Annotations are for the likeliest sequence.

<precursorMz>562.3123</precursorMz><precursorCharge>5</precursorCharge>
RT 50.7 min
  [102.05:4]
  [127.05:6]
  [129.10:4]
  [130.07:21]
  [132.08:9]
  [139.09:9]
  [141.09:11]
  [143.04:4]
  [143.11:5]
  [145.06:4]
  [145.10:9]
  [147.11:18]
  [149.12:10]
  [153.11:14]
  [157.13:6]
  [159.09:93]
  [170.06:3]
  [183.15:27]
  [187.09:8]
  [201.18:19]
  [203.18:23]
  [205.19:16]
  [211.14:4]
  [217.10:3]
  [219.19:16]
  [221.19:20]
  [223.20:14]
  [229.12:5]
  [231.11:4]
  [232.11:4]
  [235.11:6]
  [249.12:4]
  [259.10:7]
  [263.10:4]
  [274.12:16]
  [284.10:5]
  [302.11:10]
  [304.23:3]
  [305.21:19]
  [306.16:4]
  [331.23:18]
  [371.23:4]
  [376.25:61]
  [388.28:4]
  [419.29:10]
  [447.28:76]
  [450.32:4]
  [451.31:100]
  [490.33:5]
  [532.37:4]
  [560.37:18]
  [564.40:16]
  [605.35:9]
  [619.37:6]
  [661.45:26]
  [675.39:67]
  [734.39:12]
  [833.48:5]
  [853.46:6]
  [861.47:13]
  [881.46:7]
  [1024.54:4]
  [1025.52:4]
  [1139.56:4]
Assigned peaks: 102.05 = imm. E, 127.05 = internal-SG-H2O, 145.06 = internal-SG, 159.09 = imm. W, 183.15 = internal-PI-CO, 211.14 = internal-PI, 217.10 = internal-FS-H2O, 229.12 = internal-ID, 235.11 = internal-FS, 274.12 = internal-DW-CO, 302.11 = internal-DW, 331.23 = y3²⁺, 376.25 = b1, 419.29 = a2, 447.28 = b2, 451.31 = y1, 490.33 = internal-GK[iTRAQ8plex], 532.37 = a3, 560.37 = b3, 564.40 = y2, 605.35 = internal-DGK[iTRAQ8plex], 619.37 = internal-GK[iTRAQ8plex]E, 661.45 = y3, 675.39 = b4, 734.39 = internal-DGK[iTRAQ8plex]E, 833.48 = a5, 861.47 = b5
Peptide matches:
1) [iTRAQ8plex]-AAIDWFDGK[iTRAQ8plex]EFSGNPIK[iTRAQ8plex], 99%
PTMs: an iTRAQ 8-plex tag on the N-terminus, an iTRAQ 8-plex tag on K9 and an iTRAQ 8-plex tag on K17; Molecular formula: C109[13C]21H199N30[15N]3O35; Calculated mass: 2806.5422 Da; Intensity explained: 66%; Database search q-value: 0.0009; Observed mass: 2806.525 Da

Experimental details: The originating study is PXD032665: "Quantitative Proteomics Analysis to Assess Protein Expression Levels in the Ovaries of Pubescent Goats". The biological material was derived from Capra hircus. Protease for the digest: trypsin. Instrument = Q Exactive HF.